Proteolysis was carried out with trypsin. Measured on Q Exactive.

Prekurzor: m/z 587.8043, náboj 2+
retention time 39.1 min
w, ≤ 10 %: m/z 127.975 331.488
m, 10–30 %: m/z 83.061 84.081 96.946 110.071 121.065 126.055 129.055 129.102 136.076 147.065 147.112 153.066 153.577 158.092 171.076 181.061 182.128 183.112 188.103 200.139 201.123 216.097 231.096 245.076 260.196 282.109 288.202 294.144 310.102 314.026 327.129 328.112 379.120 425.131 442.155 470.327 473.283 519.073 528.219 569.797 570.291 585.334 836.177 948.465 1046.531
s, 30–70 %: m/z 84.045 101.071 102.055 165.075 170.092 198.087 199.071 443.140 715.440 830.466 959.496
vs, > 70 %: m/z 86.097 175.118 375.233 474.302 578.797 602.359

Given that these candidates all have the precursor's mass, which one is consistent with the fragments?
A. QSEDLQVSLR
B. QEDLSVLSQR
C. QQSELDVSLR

Answer A: QSEDLQVSLR.

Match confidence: 0.99
Peaks accounted for: prec-H2O^2 578.797 | immonium L/I 86.097 | y5 602.359 | y3 375.233 | y4 474.302 | y1 175.118 | immonium E 102.055 | y6 715.440 | a1 101.071 | immonium E-H2O 84.045 | b4-NH3 443.140 | y7 830.466 | b2-NH3 199.071 | b2-H2O 198.087 | b4-H2O 442.155 | internal ED 245.076 | internal SL-H2O 183.112 | b3-NH3 328.112 | y1-NH3 158.092 | a2 188.103 | y2 288.202 | y9 1046.531 | internal SL 201.123 | b3-H2O 327.129 | y5-NH3 585.334 | b2 216.097